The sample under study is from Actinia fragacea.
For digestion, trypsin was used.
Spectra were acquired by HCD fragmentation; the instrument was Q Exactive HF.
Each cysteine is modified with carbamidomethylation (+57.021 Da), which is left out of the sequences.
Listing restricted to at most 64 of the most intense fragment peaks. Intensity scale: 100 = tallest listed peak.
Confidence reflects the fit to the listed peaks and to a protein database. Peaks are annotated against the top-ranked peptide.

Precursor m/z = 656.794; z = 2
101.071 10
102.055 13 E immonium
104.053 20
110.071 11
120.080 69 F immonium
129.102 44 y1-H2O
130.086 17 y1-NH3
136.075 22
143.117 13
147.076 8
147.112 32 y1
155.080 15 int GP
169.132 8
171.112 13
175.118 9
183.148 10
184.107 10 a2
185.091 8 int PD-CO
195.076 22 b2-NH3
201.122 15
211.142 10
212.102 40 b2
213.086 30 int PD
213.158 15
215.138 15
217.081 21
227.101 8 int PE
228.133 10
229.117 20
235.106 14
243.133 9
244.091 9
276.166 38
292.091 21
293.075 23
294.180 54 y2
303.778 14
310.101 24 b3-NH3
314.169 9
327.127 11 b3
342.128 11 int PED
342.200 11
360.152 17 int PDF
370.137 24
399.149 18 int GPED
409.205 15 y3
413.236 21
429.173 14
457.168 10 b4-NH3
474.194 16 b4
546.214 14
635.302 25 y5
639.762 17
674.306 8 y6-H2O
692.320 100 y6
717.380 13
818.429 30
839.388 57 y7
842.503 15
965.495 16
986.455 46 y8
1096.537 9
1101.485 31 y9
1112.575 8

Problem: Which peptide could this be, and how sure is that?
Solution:
#1 NPDFFGPEDFK | confident

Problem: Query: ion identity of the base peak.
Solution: You are looking at y6 at m/z 692.320, which corresponds to the last 6 residues (GPEDFK), charge 1+.

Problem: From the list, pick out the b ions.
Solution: b2, b3 and b4.

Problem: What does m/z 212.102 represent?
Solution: The ion at m/z 212.102 is b2, corresponding to the first 2 residues (NP), charge 1+.

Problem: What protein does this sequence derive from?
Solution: Nucleobindin-2-like (LOC116300255, A0A6P8IEY0, Actinia tenebrosa), residues 130 to 140.